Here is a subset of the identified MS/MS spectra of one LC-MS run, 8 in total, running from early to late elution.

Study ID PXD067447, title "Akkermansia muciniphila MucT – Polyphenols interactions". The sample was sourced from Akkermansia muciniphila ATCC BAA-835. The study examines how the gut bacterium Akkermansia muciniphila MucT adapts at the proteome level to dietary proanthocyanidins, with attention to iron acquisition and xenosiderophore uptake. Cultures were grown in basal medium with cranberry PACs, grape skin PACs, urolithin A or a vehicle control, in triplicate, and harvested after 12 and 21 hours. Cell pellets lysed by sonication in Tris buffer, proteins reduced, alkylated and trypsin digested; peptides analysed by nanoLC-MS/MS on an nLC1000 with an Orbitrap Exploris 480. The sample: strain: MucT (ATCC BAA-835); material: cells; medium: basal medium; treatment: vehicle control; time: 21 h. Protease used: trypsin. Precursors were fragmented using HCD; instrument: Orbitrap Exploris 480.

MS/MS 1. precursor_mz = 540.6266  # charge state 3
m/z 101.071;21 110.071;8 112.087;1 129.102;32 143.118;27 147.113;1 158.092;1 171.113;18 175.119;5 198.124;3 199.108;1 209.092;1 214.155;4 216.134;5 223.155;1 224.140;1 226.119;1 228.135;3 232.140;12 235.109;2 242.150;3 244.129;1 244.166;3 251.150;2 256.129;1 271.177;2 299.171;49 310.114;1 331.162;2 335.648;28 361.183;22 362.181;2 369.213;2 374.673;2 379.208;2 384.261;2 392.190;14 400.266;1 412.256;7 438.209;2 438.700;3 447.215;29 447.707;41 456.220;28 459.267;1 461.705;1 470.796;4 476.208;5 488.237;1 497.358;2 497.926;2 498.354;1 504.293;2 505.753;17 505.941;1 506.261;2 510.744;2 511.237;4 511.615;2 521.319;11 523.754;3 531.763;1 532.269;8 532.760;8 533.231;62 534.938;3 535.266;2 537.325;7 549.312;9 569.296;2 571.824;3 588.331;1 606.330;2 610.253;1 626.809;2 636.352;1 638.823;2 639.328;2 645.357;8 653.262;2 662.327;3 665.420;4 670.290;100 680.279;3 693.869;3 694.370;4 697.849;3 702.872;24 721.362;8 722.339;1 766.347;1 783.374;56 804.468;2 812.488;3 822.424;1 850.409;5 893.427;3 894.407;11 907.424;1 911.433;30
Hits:
1. SKDFSDKFKHRPK: 0.90
Precursor error: -0.0 ppm
Neutral mass: 1618.858 Da
Order not shown by the fragments: S5-D6
What each peak is:
m/z 110.071: imm(H)
m/z 112.087: imm(R-NH3)
m/z 129.102: y1-H2O
m/z 147.113: y1
m/z 198.124: b2-H2O
m/z 199.108: b2-NH3
m/z 216.134: b2
m/z 244.166: y2
m/z 331.162: b3
m/z 400.266: y3
m/z 470.796: y7(2+)
m/z 511.615: y12(3+)
m/z 537.325: y4
m/z 571.824: y9(2+)
m/z 636.352: y10-H2O(2+)
m/z 645.357: y10(2+)
m/z 665.420: y5
m/z 693.869: y11-H2O(2+)
m/z 694.370: y11-H2O(2+) M+1
m/z 702.872: y11(2+)
m/z 812.488: y6

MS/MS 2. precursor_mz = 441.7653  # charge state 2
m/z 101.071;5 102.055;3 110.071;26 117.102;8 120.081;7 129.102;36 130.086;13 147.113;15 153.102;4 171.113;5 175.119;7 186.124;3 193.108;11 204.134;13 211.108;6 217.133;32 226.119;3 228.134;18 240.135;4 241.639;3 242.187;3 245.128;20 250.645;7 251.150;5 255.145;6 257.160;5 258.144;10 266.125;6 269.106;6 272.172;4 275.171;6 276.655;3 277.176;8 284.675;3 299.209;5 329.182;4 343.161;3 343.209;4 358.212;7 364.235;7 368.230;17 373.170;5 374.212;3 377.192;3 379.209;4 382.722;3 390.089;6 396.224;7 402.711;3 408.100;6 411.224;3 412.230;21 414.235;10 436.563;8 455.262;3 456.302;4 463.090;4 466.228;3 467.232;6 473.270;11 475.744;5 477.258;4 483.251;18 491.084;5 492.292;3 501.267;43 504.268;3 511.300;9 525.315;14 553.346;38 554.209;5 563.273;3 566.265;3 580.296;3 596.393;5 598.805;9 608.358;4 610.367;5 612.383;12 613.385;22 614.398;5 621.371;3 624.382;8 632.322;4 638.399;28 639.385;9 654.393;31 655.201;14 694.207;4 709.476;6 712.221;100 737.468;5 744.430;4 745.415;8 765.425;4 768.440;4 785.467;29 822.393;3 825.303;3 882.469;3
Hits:
1. PFILHQK: 0.99
Precursor error: +4.2 ppm
Neutral mass: 881.516 Da
Order not shown by the fragments: none
What each peak is:
m/z 101.071: imm(Q)
m/z 110.071: imm(H)
m/z 120.081: imm(F)
m/z 129.102: y1-H2O
m/z 130.086: y1-NH3
m/z 147.113: y1
m/z 217.133: a2
m/z 245.128: b2
m/z 257.160: y2-H2O
m/z 258.144: y2-NH3
m/z 275.171: y2
m/z 358.212: b3
m/z 364.235: ILH internal
m/z 379.209: LHQ internal
m/z 412.230: y3
m/z 492.292: ILHQ internal
m/z 511.300: FILH internal
m/z 525.315: y4
m/z 608.358: b5
m/z 621.371: y5-NH3
m/z 638.399: y5
m/z 768.440: y6-NH3
m/z 785.467: y6
Probably mixed in: VQTPLAPR (2+), giving y1 175.119, b2 228.134, y2 272.172, b3 329.182, y3 343.209, y5 553.346, y6 654.393

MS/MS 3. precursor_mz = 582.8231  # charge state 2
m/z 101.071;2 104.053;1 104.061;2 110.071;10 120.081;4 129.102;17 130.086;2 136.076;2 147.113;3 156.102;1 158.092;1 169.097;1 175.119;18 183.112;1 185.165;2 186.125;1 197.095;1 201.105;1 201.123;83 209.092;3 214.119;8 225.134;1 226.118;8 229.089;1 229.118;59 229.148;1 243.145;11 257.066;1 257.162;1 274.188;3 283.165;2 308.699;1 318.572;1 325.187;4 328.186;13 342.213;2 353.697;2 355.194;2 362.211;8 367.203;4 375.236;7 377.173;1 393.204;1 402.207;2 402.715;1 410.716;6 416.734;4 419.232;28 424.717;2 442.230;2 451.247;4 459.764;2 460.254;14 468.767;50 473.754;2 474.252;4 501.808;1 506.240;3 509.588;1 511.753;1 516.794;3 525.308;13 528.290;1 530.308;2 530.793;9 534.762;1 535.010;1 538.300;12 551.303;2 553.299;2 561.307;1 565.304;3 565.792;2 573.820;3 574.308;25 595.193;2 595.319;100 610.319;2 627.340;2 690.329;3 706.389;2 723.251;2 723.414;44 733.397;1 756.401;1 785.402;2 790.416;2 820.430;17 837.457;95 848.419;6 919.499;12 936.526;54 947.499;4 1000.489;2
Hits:
1. DIVNKGYTVR: 0.99
Precursor error: +1.5 ppm
Neutral mass: 1163.632 Da
Order not shown by the fragments: none
What each peak is:
m/z 136.076: imm(Y)
m/z 158.092: y1-NH3
m/z 175.119: y1
m/z 186.125: KG internal
m/z 201.123: a2
m/z 214.119: VN internal
m/z 229.118: b2
m/z 243.145: NK internal
m/z 257.162: y2-NH3
m/z 274.188: y2
m/z 328.186: b3
m/z 342.213: VNK internal
m/z 353.697: y6-NH3(2+)
m/z 362.211: y6(2+)
m/z 375.236: y3
m/z 410.716: y7-NH3(2+)
m/z 419.232: y7(2+)
m/z 442.230: b4
m/z 459.764: y8-H2O(2+)
m/z 460.254: y8-NH3(2+)
m/z 468.767: y8(2+)
m/z 516.794: y9-NH3(2+)
m/z 525.308: y9(2+)
m/z 538.300: y4
m/z 553.299: b5-NH3
m/z 573.820: p-H2O(2+)
m/z 574.308: p-NH3(2+)
m/z 595.319: y5
m/z 610.319: b6-NH3
m/z 627.340: b6
m/z 706.389: y6-NH3
m/z 723.414: y6
m/z 790.416: b7
m/z 820.430: y7-NH3
m/z 837.457: y7
m/z 919.499: y8-NH3
m/z 936.526: y8

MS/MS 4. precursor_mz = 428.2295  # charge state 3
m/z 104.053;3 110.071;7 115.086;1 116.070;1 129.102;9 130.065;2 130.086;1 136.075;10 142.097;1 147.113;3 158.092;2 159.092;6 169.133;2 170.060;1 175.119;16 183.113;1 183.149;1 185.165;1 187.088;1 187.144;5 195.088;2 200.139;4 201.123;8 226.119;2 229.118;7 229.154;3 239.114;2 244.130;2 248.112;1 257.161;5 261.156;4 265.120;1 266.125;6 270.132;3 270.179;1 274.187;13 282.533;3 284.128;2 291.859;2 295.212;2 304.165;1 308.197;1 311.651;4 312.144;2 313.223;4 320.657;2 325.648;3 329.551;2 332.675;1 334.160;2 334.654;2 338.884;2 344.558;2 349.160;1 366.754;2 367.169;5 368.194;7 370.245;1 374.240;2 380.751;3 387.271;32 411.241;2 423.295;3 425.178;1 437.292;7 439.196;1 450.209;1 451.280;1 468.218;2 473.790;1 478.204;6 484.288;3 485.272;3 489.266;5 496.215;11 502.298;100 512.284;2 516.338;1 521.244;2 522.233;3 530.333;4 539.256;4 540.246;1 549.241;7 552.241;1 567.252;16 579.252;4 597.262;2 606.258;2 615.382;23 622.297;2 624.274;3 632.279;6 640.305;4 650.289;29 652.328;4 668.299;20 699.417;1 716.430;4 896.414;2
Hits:
1. AGHTEATIDLVR: 0.99
Precursor error: -0.8 ppm
Neutral mass: 1281.667 Da
Order not shown by the fragments: A1-H3
What each peak is:
m/z 110.071: imm(H)
m/z 158.092: y1-NH3
m/z 175.119: y1
m/z 195.088: GH internal
m/z 201.123: ID-CO internal
m/z 229.118: ID internal
m/z 239.114: HT internal
m/z 248.112: b3-H2O
m/z 257.161: y2-NH3
m/z 266.125: b3
m/z 274.187: y2
m/z 284.128: b6(2+)
m/z 308.197: y5(2+)
m/z 325.648: b7-H2O(2+)
m/z 334.654: b7(2+)
m/z 349.160: b4-H2O
m/z 367.169: b4
m/z 370.245: y3-NH3
m/z 387.271: y3
m/z 425.178: GHTE internal
m/z 439.196: HTEA internal
m/z 468.218: a5
m/z 478.204: b5-H2O
m/z 484.288: y4-H2O
m/z 485.272: y4-NH3
m/z 496.215: b5
m/z 502.298: y4
m/z 539.256: a6
m/z 549.241: b6-H2O
m/z 567.252: b6
m/z 615.382: y5
m/z 640.305: a7
m/z 650.289: b7-H2O
m/z 668.299: b7
m/z 716.430: y6
m/z 896.414: b9

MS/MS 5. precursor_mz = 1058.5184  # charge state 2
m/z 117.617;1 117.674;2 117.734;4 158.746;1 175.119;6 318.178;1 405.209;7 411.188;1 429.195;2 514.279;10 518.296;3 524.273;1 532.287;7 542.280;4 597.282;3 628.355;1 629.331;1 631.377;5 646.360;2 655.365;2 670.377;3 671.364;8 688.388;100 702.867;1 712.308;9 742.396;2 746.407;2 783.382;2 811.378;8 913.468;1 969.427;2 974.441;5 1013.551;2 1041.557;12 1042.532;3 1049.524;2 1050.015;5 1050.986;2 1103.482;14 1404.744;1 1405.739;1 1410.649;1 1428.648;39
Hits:
1. SAMGLHDVYEPLDPPYRR: 0.90
Precursor error: +0.7 ppm
Neutral mass: 2115.022 Da
Order not shown by the fragments: S1-H6, P11-D13, P14-R17
What each peak is:
m/z 175.119: y1
m/z 514.279: PPYR internal
m/z 597.282: b6
m/z 671.364: y5-NH3
m/z 688.388: y5
m/z 702.867: y11(2+)
m/z 712.308: b7
m/z 783.382: a8
m/z 811.378: b8
m/z 974.441: b9
m/z 1013.551: y8
m/z 1103.482: b10
m/z 1410.649: b13-H2O
m/z 1428.648: b13

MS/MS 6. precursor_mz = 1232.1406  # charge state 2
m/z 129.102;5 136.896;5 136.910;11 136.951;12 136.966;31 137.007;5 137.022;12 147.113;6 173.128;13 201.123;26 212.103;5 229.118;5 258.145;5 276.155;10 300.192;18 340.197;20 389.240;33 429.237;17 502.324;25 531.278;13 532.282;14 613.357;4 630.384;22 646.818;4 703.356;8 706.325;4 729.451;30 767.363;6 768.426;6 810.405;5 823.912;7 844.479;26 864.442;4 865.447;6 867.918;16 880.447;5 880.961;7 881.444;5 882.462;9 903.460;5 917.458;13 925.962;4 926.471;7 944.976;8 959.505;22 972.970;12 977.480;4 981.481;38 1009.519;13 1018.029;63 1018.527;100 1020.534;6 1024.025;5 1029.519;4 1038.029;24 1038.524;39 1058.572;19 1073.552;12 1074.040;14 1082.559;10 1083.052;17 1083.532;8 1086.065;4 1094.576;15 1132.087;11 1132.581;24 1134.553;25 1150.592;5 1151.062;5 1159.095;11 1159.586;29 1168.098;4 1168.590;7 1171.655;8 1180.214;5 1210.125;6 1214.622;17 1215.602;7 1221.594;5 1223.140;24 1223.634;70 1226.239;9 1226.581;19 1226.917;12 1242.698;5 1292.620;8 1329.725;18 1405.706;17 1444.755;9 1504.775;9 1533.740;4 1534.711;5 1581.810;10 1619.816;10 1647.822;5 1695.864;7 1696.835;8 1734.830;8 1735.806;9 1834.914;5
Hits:
1. TVVEPNKNHDSAIVDDVQILEK: 0.99
Precursor error: +0.6 ppm
Neutral mass: 2462.267 Da
Order not shown by the fragments: T1-V2, P5-K7
What each peak is:
m/z 129.102: y1-H2O
m/z 147.113: y1
m/z 173.128: a2
m/z 201.123: b2
m/z 212.103: PN internal
m/z 229.118: VE internal
m/z 258.145: y2-H2O
m/z 276.155: y2
m/z 300.192: b3
m/z 340.197: PNK internal
m/z 389.240: y3
m/z 429.237: b4
m/z 502.324: y4
m/z 613.357: y5-NH3
m/z 630.384: y5
m/z 646.818: b12(2+)
m/z 703.356: b13(2+)
m/z 706.325: PNKNHD internal
m/z 729.451: y6
m/z 768.426: b7
m/z 810.405: b15(2+)
m/z 844.479: y7
m/z 865.447: b8-NH3
m/z 867.918: b16(2+)
m/z 882.462: b8
m/z 917.458: b17(2+)
m/z 959.505: y8
m/z 972.970: b18-NH3(2+)
m/z 981.481: b18(2+)
m/z 1009.519: y18-NH3(2+)
m/z 1018.029: y18(2+)
m/z 1018.527: y18(2+) M+1
m/z 1029.519: b19-NH3(2+)
m/z 1038.029: b19(2+)
m/z 1038.524: b19(2+) M+1
m/z 1058.572: y9
m/z 1073.552: y19-H2O(2+)
m/z 1074.040: y19-NH3(2+)
m/z 1082.559: y19(2+)
m/z 1083.052: y19(2+) M+1
m/z 1086.065: b20-NH3(2+)
m/z 1094.576: b20(2+)
m/z 1132.087: y20(2+)
m/z 1132.581: y20(2+) M+1
m/z 1134.553: b10
m/z 1159.095: b21(2+)
m/z 1171.655: y10
m/z 1221.594: b11
m/z 1223.140: p-H2O(2+)
m/z 1223.634: p-NH3(2+)
m/z 1242.698: y11
m/z 1292.620: b12
m/z 1329.725: y12
m/z 1405.706: b13
m/z 1444.755: y13
m/z 1504.775: b14
m/z 1581.810: y14
m/z 1619.816: b15
m/z 1695.864: y15
m/z 1734.830: b16

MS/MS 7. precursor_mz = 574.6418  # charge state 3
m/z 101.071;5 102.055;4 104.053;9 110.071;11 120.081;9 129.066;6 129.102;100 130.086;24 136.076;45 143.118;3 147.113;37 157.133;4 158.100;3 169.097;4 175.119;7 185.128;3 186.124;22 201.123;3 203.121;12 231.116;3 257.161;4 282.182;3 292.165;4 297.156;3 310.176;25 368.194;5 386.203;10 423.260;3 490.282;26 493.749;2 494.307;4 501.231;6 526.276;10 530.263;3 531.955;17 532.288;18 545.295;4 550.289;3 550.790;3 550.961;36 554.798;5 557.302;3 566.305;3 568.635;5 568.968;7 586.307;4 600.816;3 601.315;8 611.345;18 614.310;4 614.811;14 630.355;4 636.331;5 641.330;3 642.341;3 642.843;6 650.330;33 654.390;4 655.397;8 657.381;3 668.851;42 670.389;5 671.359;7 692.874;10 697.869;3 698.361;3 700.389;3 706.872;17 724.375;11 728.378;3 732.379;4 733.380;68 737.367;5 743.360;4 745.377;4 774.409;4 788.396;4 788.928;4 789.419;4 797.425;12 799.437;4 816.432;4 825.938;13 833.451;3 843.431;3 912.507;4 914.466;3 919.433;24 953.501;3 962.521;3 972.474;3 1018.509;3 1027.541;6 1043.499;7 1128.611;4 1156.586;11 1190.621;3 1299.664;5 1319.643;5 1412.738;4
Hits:
1. AGKEDLESRLEALYK: 0.99
Precursor error: +2.3 ppm
Neutral mass: 1720.904 Da
Order not shown by the fragments: S8-R9
What each peak is:
m/z 101.071: a2
m/z 102.055: imm(E)
m/z 120.081: b3-H2O(2+)
m/z 129.066: b2
m/z 129.102: y1-H2O
m/z 130.086: y1-NH3
m/z 136.076: imm(Y)
m/z 147.113: y1
m/z 157.133: AL-CO internal
m/z 185.128: AL internal
m/z 186.124: GK internal
m/z 257.161: b3
m/z 292.165: y2-H2O
m/z 310.176: y2
m/z 368.194: b4-H2O
m/z 386.203: b4
m/z 423.260: y3
m/z 490.282: y8(2+)
m/z 493.749: b9(2+)
m/z 501.231: b5
m/z 531.955: y13(3+)
m/z 532.288: y13(3+) M+1
m/z 550.289: b10(2+)
m/z 550.790: b10(2+) M+1
m/z 550.961: y14(3+)
m/z 554.798: y9(2+)
m/z 568.635: p-H2O(3+)
m/z 568.968: p-NH3(3+)
m/z 611.345: y10(2+)
m/z 614.310: b6
m/z 614.811: b11(2+)
m/z 641.330: b12-H2O(2+)
m/z 650.330: b12(2+)
m/z 697.869: b13-H2O(2+)
m/z 698.361: b13-NH3(2+)
m/z 706.872: b13(2+)
m/z 724.375: y12-H2O(2+)
m/z 733.380: y12(2+)
m/z 743.360: b7
m/z 788.396: b14(2+)
m/z 797.425: y13(2+)
m/z 825.938: y14(2+)
m/z 962.521: y8-NH3
m/z 1299.664: b12
m/z 1412.738: b13

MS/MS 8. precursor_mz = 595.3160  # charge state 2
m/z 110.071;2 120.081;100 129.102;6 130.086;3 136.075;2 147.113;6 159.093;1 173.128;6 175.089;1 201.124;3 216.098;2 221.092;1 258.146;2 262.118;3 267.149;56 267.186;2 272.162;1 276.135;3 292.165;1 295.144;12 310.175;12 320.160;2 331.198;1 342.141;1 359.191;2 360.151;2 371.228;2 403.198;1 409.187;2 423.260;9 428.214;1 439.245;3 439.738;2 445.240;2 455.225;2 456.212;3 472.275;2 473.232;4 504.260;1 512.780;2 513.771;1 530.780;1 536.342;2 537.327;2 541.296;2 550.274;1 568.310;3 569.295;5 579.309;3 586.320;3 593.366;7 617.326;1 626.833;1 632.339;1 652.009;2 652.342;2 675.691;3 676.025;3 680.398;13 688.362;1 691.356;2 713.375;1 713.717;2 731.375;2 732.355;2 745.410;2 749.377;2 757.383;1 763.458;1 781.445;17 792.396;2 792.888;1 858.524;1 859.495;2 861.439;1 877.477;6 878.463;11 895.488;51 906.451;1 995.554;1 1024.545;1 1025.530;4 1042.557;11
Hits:
1. FFNTSGLLYK: 0.99
Precursor error: -0.4 ppm
Neutral mass: 1188.617 Da
Order not shown by the fragments: none
What each peak is:
m/z 120.081: imm(F)
m/z 129.102: y1-H2O
m/z 130.086: y1-NH3
m/z 136.075: imm(Y)
m/z 147.113: y1
m/z 216.098: NT internal
m/z 258.146: SGL internal
m/z 262.118: FN internal
m/z 267.149: a2
m/z 292.165: y2-H2O
m/z 295.144: b2
m/z 310.175: y2
m/z 359.191: TSGL internal
m/z 360.151: NTSG internal
m/z 371.228: SGLL internal
m/z 409.187: b3
m/z 423.260: y3
m/z 439.245: y8-H2O(2+)
m/z 439.738: y8-NH3(2+)
m/z 512.780: y9-H2O(2+)
m/z 536.342: y4
m/z 593.366: y5
m/z 680.398: y6
m/z 781.445: y7
m/z 877.477: y8-H2O
m/z 878.463: y8-NH3
m/z 895.488: y8
m/z 1024.545: y9-H2O
m/z 1025.530: y9-NH3
m/z 1042.557: y9